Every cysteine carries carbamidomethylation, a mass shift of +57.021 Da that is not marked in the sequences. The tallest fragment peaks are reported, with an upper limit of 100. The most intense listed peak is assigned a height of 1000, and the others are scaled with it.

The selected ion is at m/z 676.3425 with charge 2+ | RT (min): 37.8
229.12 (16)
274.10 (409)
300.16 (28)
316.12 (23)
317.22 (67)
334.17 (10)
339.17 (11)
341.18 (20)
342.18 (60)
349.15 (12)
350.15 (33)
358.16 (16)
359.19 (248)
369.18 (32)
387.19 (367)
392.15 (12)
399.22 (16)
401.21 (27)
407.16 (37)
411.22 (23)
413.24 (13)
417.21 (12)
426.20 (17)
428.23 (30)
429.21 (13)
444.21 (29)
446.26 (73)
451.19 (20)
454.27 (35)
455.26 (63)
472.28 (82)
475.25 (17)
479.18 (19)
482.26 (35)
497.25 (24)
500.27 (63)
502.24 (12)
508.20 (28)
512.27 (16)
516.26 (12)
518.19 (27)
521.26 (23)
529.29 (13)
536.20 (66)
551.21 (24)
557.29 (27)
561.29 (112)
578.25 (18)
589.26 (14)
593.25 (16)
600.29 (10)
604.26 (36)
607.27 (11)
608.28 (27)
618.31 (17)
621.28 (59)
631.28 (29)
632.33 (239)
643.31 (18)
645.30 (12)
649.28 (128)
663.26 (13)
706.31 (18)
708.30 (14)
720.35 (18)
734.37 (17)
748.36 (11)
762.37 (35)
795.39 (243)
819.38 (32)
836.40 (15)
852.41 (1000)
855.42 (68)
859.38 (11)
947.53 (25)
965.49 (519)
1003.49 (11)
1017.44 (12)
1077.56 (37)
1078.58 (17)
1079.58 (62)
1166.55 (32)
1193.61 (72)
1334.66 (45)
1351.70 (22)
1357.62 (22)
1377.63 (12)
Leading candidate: SADIIGYADEIGK - 0.99
Monoisotopic mass: 1350.6667 Da
Precursor mass error: +2.8 ppm
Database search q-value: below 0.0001
From protein: OmpA-OmpF porin, OOP family (SAMN05444388_104169, A0A1M6V170)
Organism: Flavobacterium johnsoniae
Measured neutral mass: 1350.670 Da
Order not fixed by the main ion series: S1-A2, I11-K13
Annotation:
229.12  int. DI
274.10  b3
300.16  int. ADI
317.22  y3
334.17  int. IGY
358.16  int. DEI
359.19  a4
369.18  b4-H2O
387.19  b4
407.16  int. GYAD
413.24  int. ADII
446.26  y4
472.28  a5
479.18  int. YADE
482.26  b5-H2O
500.27  b5
529.29  a6
557.29  b6
561.29  y5
632.33  y6
720.35  b7
795.39  y7
852.41  y8
965.49  y9
1078.58  y10
1193.61  y11

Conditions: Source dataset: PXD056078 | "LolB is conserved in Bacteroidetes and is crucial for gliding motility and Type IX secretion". The sample is from Flavobacterium johnsoniae. The protease used was trypsin. Run on timsTOF Pro.